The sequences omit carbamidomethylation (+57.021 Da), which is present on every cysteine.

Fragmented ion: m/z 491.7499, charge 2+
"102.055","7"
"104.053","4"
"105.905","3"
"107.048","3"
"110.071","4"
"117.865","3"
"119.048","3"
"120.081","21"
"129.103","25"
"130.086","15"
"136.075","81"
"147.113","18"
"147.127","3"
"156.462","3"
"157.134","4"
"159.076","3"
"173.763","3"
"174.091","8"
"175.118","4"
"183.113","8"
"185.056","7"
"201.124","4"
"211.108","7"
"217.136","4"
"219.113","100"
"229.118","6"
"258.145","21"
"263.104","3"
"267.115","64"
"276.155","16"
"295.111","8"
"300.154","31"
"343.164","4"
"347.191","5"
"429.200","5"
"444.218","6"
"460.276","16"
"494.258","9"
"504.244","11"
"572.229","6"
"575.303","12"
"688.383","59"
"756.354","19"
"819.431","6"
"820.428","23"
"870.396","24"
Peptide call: YMLDAIEK (0.99)
Molecular formula: C44H71N9O14S
Share of listed intensity explained: 57%
Backbone bonds with an ion: 6 of 7
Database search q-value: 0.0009
Source protein: Cilia- and flagella-associated protein 43 (Dmel\CG17687, Q9VU57)
Location: 1427-1434
Order taken from the database: A5-I6
Identified fragments: 147.113 [y1], 276.155 [y2], 460.276 [y4], 575.303 [y5], 688.383 [y6], 819.431 [y7], 295.111 [b2], 129.103 [y1-H2O], 130.086 [y1-NH3], 258.145 [y2-H2O], 267.115 [a2], 201.124 [internal LD-CO], 229.118 [internal LD], 300.154 [internal LDA], 429.200 [internal DAIE], 102.055 [immonium E], 104.053 [immonium M], 136.075 [immonium Y]
Probably co-isolated: LNDFFAEK/2 at m/z 492.24, with 347.191 [y3], 494.258 [y4], 756.354 [y6], 870.396 [y7]

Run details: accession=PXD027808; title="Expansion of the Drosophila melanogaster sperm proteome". Sample origin: Drosophila melanogaster. Sample details: strain: w1118; material: sperm from seminal vesicles; time: 7 days old; medium: cornmeal medium. Enzyme used for proteolysis: trypsin. Analysis was carried out on Q Exactive.